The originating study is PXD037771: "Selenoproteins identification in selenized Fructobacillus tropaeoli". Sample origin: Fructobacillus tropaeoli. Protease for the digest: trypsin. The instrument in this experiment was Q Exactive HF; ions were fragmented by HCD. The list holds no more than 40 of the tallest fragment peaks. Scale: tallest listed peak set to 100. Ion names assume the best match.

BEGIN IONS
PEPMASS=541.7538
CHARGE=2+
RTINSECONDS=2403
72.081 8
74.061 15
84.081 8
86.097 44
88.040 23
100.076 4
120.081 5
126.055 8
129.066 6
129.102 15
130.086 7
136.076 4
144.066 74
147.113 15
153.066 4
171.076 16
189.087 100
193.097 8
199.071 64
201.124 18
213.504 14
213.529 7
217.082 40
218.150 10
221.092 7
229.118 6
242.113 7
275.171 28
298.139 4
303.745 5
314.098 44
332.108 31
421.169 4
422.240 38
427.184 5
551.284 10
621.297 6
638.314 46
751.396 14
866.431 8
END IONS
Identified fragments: 147.113: y1 +K; 218.150: y2 +A; 275.171: y3 +G; 422.240: y4 +F; 551.284: y5 +E; 638.314: y6 +S; 751.396: y7 +L; 866.431: y8 +D; 217.082: b2 +DT; 332.108: b3 +D; 129.102: y1-H2O; 130.086: y1-NH3; 201.124: y2-NH3; 199.071: b2-H2O; 314.098: b3-H2O; 427.184: b4-H2O; 88.040: a1; 189.087: a2; 129.066: int(GA); 229.118: int(DL); 421.169: int(SEFG); 74.061: T immonium; 84.081: K-NH3 immonium; 86.097: L/I immonium; 120.081: F immonium
Likeliest peptide: DTDLSEFGAK 0.99
Molecular formula: C46H71N11O19
Theoretical neutral mass: 1081.4928 Da
Precursor error: +0.3 ppm
Explained intensity: 77%
Taxon: Fructobacillus tropaeoli